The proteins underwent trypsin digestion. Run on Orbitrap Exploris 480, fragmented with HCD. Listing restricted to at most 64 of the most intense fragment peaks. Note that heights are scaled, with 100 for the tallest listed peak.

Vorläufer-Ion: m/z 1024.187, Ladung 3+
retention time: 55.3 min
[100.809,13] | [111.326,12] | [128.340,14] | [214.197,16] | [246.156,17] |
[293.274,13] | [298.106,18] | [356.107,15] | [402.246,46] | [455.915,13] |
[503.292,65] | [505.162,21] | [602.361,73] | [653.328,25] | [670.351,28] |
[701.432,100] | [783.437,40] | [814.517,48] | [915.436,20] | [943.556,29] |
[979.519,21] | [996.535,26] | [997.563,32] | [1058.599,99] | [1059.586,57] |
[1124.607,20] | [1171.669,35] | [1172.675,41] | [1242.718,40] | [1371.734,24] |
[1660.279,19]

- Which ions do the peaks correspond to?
  246.156	y2
402.246	y4
503.292	y5
505.162	internal MEED
602.361	y6
653.328	b7-NH3
670.351	b7
701.432	y7
783.437	b8
814.517	y8
943.556	y9
979.519	b10-NH3
1124.607	b11
1171.669	y11
1172.675	y11 isotope
1242.718	y12
1371.734	y13

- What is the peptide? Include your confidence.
  AIGTNNVINVQMEEDAEALDEIVVTGVAR
Probability: 99%
Also possible: none found

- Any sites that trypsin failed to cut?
  None.

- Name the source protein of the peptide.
  TonB-dependent receptor plug (Celly_2141, F0REY7, Cellulophaga lytica), residues 84 to 112.

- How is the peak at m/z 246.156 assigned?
  The peak at m/z 246.156 comes from y2, that is, the last 2 residues (AR), charge 1+.

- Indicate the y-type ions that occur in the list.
  y2, y4, y5, y6, y7, y8, y9, y11, y12 and y13.